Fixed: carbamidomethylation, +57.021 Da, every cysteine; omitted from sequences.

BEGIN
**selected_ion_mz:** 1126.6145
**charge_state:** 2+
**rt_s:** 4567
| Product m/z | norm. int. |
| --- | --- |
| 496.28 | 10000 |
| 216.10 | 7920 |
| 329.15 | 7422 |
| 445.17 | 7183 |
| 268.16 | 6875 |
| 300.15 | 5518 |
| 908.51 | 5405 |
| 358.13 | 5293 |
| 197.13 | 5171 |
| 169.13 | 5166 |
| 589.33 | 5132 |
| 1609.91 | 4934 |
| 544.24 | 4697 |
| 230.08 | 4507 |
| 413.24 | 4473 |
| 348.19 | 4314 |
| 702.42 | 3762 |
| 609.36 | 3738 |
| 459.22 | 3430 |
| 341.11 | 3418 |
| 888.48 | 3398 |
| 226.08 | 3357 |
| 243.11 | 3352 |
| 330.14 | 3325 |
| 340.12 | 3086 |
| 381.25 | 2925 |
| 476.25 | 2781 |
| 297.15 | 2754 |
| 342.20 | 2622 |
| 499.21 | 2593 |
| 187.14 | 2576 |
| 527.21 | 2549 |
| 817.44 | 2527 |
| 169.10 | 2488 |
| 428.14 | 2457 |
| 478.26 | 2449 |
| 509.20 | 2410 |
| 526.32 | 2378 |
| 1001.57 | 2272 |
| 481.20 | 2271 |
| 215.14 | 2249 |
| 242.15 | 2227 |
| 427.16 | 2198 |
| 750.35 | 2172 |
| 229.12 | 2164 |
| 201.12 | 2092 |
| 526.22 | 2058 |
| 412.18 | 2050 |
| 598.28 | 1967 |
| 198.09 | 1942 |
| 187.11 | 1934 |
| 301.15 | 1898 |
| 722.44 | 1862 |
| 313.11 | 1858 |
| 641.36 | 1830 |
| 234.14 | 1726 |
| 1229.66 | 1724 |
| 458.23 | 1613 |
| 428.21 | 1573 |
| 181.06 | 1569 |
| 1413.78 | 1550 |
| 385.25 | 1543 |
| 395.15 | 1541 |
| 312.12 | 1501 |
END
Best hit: VSQNDVPVALDILADILQNSK
Probability: 99%
PTMs: none
Error: +3.8 ppm
Observed mass: 2251.214 Da
Order taken from the database: V1-S2, Q3-D5, P7-V8, A9-L10, D11-I12, S20-K21
Ion assignments: 169.10 b2-18; 187.11 b2; 234.14 y2; 268.16 int. PVA; 297.15 b3-18; 300.15 int. ALD; 329.15 int. NDV; 330.14 int. SQN; 342.20 int. LDI; 348.19 y3; 358.13 int. QND; 381.25 int. PVAL; 412.18 b4-17; 413.24 int. ALDI; 445.17 int. SQND; 458.23 y4-18; 459.22 y4-17; 476.25 y4; 496.28 int. PVALD; 526.22 b5-18; 527.21 b5-17; 544.24 b5; 589.33 y5; 609.36 int. PVALDI; 702.42 y6; 817.44 y7; 888.48 y8; 1001.57 y9; 1229.66 y11; 1413.78 y13; 1609.91 y15

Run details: Proteins were digested with trypsin. Fragmentation mode: HCD.